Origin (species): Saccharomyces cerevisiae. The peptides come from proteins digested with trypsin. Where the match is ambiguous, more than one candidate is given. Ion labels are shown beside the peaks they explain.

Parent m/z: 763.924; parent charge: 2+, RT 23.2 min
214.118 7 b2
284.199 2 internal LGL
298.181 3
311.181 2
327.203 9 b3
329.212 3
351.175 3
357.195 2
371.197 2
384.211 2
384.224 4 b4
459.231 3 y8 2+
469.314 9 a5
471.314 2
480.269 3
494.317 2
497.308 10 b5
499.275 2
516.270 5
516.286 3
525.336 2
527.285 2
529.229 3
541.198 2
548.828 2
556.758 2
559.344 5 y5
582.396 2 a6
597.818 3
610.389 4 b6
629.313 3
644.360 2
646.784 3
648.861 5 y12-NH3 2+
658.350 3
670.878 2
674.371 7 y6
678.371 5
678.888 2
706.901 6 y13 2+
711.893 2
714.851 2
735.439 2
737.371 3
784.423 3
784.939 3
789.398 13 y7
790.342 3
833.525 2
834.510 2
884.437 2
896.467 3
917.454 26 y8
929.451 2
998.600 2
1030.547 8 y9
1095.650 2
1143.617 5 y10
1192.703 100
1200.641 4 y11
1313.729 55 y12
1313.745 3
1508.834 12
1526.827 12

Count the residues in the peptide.
Length: 14 residues.

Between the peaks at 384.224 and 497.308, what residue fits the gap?
The separation is 113.084, consistent with leucine or isoleucine (L/I) at residue mass 113.084.

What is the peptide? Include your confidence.
1. NVLGLLQDDGLLEK: near certain

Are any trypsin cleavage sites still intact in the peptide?
No missed cleavages.

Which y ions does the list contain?
y5, y6, y7, y8, y9, y10, y11, y12 and y13.

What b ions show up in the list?
b2, b3, b4, b5 and b6.

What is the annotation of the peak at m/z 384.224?
The peak at m/z 384.224 comes from b4, that is, the first 4 residues (NVLG), charge 1+.